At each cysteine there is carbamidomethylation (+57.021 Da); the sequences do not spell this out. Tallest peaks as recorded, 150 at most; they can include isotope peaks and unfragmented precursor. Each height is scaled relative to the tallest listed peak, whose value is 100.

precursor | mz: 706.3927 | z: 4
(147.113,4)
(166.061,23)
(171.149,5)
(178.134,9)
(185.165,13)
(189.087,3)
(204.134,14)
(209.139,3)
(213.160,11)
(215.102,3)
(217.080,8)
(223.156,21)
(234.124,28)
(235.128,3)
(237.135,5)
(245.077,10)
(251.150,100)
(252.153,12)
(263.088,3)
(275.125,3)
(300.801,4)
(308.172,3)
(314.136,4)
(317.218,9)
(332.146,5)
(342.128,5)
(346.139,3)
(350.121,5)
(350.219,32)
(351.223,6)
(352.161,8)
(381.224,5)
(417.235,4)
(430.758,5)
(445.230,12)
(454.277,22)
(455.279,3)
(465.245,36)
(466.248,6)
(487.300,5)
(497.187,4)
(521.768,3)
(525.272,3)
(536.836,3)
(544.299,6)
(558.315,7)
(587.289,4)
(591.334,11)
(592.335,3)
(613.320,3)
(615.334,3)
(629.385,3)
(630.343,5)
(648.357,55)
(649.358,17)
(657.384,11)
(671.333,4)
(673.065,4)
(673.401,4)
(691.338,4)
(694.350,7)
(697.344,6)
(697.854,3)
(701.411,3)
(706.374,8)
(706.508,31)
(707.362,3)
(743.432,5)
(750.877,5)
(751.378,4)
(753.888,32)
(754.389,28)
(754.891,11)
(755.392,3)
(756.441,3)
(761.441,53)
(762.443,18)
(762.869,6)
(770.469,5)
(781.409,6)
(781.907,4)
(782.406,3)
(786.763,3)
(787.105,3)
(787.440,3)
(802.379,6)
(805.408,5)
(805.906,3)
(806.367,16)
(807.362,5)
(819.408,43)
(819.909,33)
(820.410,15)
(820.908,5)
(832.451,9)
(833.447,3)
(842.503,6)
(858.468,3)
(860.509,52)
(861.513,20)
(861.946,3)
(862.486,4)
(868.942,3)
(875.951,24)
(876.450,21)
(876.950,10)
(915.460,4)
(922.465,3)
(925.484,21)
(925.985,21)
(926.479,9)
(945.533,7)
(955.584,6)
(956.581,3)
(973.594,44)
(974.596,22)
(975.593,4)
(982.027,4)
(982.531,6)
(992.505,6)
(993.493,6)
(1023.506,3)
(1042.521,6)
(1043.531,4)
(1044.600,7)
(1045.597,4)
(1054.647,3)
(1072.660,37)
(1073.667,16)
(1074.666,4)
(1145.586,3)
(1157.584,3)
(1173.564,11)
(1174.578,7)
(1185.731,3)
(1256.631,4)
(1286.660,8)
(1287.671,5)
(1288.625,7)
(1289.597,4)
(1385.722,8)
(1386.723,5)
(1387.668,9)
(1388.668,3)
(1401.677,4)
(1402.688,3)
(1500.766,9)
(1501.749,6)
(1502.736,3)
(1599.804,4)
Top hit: LHVDPEN(deam)FRLLGNMIVIVLGHHLGK
Chance of being right: 0.95
PTMs: deamidation on N7 | Formula: C129H208N36O33S | Mass error: -0.3 ppm | Matched intensity: 68% | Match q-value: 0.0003 | Precursor neutral mass: 2821.542 Da | Stretches of unproven order: L1-H2, P5-E6, F8-N13
Labelled peaks: 251.150 [b2], 648.357 [y6], 761.441 [y7], 860.509 [y8], 973.594 [y9], 819.408 [b14++], 1072.660 [y10], 465.245 [b4], 819.909 [b14++ 13C], 350.219 [b3], 753.888 [b13++], 754.389 [b13++ 13C], 875.951 [b15++], 454.277 [y4], 974.596 [y9 13C], 925.484 [b16++], 925.985 [b16++ 13C], 876.450 [b15++ 13C], 223.156 [a2], 861.513 [y8 13C], 762.443 [y7 13C], 649.358 [y6 13C], 1073.667 [y10 13C], 806.367 [b7], 820.410 [b14++ 13C2], 204.134 [y2], 185.165 [IV-CO internal], 445.230 [LGHH internal], 252.153 [b2 13C], 213.160 [IV internal], 591.334 [y5], 754.891 [b13++ 13C2], 245.077 [EN(deam) internal], 876.950 [b15++ 13C2], 926.479 [b16++ 13C2], 317.218 [y3], 217.080 [EN(deam)-CO internal], 352.161 [HVD internal], 351.223 [b3 13C], 466.248 [b4 13C], 982.531 [b17++ 13C], 332.146 [GHH internal], 237.135 [HV internal], 342.128 [DPE internal], 487.300 [y9++], 430.758 [y8++], 381.224 [y7++], 820.908 [b14++ 13C3], 147.113 [y1], 1074.666 [y10 13C2], 673.401 [y18+++ 13C], 673.065 [y18+++], 982.027 [b17++], 975.593 [y9 13C2], 691.338 [b6], 275.125 [HH internal], 215.102 [VD internal], 592.335 [y5 13C], 455.279 [y4 13C], 755.392 [b13++ 13C3], 308.172 [LGH internal], 209.139 [HV-CO internal], 536.836 [y10++]

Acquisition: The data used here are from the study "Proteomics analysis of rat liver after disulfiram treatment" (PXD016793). The biological source of the sample is Rattus norvegicus. The digest was prepared with trypsin. The mass spectrometer used was Q Exactive, with HCD as the fragmentation method.